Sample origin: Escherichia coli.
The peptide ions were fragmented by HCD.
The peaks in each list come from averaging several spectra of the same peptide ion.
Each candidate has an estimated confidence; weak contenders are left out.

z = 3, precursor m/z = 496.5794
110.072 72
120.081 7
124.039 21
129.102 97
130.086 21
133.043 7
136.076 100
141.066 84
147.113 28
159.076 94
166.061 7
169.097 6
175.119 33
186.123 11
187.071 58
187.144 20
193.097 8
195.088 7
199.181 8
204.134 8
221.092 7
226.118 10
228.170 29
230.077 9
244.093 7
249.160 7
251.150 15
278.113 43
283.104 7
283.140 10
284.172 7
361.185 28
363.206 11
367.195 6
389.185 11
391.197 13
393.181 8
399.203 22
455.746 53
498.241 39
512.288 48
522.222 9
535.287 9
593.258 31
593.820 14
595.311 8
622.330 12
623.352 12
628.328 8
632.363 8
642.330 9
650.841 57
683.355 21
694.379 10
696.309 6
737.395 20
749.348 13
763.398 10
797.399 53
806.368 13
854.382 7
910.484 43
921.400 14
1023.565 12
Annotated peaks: 175.119 -> y1 +R; 361.185 -> y3 +GE; 498.241 -> y4 +H; 187.071 -> b2 +GE; 244.093 -> b3 +G; 642.330 -> y11-H2O++; 283.104 -> b4-H2O; 159.076 -> a2; 278.113 -> internal-GGY; 391.197 -> internal-GGYL; 110.072 -> imm. H; 136.076 -> imm. Y
Rank 1: GEGGYLLNK(+58.01)HGER
Probability correct: 90%
Not ruled out: n/a
Monoisotopic mass: 1486.7165 Da; Share of listed intensity explained: 34%; Backbone bonds with an ion: 5 of 12; Protein: Succinate dehydrogenase flavoprotein subunit (sdhA, P0AC41); Location: 259-271; Organism: Escherichia coli; Residues whose order the peaks leave open: G1-E2, G4-K9, G11-E12